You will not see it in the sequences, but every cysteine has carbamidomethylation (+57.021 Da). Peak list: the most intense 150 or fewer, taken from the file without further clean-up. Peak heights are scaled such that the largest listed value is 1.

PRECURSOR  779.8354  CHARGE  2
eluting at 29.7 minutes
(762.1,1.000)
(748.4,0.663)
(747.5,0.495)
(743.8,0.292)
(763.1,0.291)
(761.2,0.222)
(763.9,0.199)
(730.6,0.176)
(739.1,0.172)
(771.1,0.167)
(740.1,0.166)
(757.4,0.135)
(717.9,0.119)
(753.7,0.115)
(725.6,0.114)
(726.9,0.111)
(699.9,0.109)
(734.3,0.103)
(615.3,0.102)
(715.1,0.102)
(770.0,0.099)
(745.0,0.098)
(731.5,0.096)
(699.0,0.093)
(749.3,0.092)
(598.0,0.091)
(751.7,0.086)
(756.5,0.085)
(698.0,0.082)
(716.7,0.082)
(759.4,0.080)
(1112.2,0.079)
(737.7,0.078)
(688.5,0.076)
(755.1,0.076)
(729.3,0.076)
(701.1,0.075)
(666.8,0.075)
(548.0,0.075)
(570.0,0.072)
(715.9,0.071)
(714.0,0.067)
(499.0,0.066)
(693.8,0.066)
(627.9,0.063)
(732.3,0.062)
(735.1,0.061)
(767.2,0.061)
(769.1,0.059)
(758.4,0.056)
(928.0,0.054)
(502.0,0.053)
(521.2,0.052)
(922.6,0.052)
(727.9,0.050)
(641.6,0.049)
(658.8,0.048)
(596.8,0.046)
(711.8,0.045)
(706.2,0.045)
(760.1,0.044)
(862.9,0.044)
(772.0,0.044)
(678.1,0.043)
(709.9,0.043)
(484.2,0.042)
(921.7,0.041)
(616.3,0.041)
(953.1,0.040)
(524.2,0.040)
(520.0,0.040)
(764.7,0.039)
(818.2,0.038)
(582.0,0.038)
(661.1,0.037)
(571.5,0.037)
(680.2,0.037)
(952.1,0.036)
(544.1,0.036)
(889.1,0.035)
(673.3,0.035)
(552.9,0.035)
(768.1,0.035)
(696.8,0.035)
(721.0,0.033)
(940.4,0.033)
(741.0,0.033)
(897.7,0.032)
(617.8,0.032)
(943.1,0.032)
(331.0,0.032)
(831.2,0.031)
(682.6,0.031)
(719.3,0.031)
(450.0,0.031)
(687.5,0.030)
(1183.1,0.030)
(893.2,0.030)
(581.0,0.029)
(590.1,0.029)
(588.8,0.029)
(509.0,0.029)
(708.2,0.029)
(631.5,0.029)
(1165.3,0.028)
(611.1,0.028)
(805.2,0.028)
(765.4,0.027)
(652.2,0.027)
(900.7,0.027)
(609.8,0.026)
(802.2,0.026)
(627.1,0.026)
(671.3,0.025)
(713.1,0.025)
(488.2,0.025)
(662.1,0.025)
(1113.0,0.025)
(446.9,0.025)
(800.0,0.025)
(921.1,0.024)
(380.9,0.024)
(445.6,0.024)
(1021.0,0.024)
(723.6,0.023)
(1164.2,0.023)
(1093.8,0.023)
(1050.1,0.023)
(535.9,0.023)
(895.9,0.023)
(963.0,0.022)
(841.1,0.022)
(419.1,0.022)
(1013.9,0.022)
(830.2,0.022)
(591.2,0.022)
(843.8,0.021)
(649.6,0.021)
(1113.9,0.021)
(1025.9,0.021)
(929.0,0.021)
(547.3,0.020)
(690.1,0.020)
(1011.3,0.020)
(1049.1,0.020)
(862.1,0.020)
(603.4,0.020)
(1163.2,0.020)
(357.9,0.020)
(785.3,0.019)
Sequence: YPDACGSM[+15.9949]LTQSGR 90%
Modifications: oxidation on M8 | Formula: C62H99N19O24S2 | Backbone bonds with an ion: 0 of 13
Peaks accounted for:
771.1 → prec-H2O++

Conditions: The protease used was trypsin. The experiment used CID for fragmentation. Fragment m/z values are accurate only to about 0.5.